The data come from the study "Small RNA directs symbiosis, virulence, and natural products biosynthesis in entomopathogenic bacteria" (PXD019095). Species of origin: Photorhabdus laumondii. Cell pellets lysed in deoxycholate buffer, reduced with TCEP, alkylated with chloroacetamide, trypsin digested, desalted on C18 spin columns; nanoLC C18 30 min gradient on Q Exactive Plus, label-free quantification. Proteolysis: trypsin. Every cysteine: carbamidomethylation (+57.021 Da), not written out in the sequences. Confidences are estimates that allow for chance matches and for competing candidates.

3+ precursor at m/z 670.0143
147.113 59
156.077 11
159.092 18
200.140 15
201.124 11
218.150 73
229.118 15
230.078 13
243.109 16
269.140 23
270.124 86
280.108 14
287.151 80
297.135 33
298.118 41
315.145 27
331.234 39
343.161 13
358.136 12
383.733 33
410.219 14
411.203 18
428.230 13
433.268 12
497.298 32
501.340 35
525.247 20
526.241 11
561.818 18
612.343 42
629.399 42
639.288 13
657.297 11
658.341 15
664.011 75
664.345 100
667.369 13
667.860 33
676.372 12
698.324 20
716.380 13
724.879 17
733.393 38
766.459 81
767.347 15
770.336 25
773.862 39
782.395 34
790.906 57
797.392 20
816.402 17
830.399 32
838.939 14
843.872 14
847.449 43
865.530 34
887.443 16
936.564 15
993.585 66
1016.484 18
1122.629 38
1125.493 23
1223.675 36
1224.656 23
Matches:
- QWLDNQTEGAVHQGIIAK (confidence 99%)
PTMs: none
Calculated monoisotopic mass: 2007.0174 Da
Precursor mass error: +1.8 ppm
Protein: 23S rRNA (guanosine-2'-O-)-methyltransferase RlmB (rlmB, Q7MYU6)
Position in protein: 56-73
Order not shown by the fragments: Q1-W2, G14-I15
Annotation:
y1 147.113
y2 218.150
y3 331.234
y5 501.340
y6 629.399
y7 766.459
y7^2+ 383.733
y8 865.530
y8^2+ 433.268
y9 936.564
y10 993.585
y10^2+ 497.298
y11 1122.629
y11^2+ 561.818
y12 1223.675
y12^2+ 612.343
y13^2+ 676.372
y14^2+ 733.393
y15^2+ 790.906
y16^2+ 847.449
b2 315.145
b3 428.230
b5 657.297
y2-H2O 200.140
y2-NH3 201.124
y13-H2O^2+ 667.369
y13-NH3^2+ 667.860
y14-NH3^2+ 724.879
y15-NH3^2+ 782.395
y16-NH3^2+ 838.939
b2-H2O 297.135
b2-NH3 298.118
b3-H2O 410.219
b3-NH3 411.203
b4-H2O 525.247
b5-H2O 639.288
b6-H2O 767.347
b10-H2O 1125.493
b14-H2O^2+ 773.862
b15-H2O^2+ 830.399
a2 287.151
precursor-H2O^3+ 664.011
precursor-NH3^3+ 664.345
internal LD 229.118
internal DN 230.078
internal NQ 243.109
internal LDN 343.161
internal DNQ 358.136
immonium W 159.092